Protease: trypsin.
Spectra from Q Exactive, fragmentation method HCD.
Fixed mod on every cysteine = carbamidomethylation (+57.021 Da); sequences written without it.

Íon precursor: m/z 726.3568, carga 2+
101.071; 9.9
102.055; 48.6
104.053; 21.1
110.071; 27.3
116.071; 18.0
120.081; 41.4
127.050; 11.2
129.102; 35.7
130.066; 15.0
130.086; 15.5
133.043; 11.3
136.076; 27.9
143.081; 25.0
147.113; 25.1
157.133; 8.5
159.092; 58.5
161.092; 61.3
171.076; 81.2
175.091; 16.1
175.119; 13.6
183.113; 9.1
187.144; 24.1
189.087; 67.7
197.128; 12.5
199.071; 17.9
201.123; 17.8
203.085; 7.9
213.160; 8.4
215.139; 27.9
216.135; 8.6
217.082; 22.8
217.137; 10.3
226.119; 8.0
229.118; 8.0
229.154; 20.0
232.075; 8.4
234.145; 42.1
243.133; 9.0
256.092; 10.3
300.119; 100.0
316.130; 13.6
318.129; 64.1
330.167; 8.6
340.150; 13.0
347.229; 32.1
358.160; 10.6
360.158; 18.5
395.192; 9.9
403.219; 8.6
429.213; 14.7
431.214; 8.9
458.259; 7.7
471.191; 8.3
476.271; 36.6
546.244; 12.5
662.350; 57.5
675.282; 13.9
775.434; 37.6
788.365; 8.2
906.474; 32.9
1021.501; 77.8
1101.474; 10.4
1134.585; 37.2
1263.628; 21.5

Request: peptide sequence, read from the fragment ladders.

The uncharged mass of the precursor at m/z 726.3568 (2+) is 1450.699 Da.

y ladder from the C-terminus, baseline water + proton = 19.018:
y1 147.113: +128.095 = K
y2 234.145: +87.032 = S
y3 347.229: +113.084 = L/I
y4 476.271: +129.042 = E
y5 662.350: +186.079 = W
y6 775.434: +113.084 = L/I
y7 906.474: +131.040 = M
y8 1021.501: +115.027 = D
y9 1134.585: +113.084 = L/I
y10 1263.628: +129.043 = E
Taking the last y ion from MH+ leaves 188.08 = a gap (could be G + M, or S + T, in either order)

b-ion ladder, read starting at the N-terminus, from a single proton (1.007):
b2 189.087: +188.080 = a gap (could be G + M, or S + T, in either order)
b3 318.129: +129.042 = E
b4 431.214: +113.085 = L/I
b5 546.244: +115.030 = D

These singly charged ions give only part of the sequence: [188.080]ELDMLWELSK. Mass does not tell L from I, so L stands for either.

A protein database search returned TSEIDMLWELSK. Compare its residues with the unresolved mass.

TS weighs 188.080, for the gap of 188.080.
Calculated mass 1450.701 Da; observed 1450.699 Da.

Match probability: 99%
Assignments:
- 102.055: imm E
- 104.053: imm M
- 129.102: y1-H2O
- 130.086: y1-NH3
- 147.113: y1
- 159.092: imm W
- 161.092: a2
- 171.076: b2-H2O
- 183.113: internal LS-H2O
- 189.087: b2
- 199.071: internal SE-H2O
- 201.123: internal LS
- 215.139: internal EI-CO
- 216.135: y2-H2O
- 217.082: internal SE
- 229.118: internal ID
- 234.145: y2
- 243.133: internal EI
- 300.119: b3-H2O
- 316.130: internal WE
- 318.129: b3
- 330.167: internal SEI
- 340.150: internal EID-H2O
- 347.229: y3
- 358.160: internal EID
- 360.158: internal IDM
- 403.219: a4
- 429.213: internal LWE
- 431.214: b4
- 458.259: y4-H2O
- 476.271: y4
- 546.244: b5
- 662.350: y5
- 775.434: y6
- 906.474: y7
- 1021.501: y8
- 1134.585: y9
- 1263.628: y10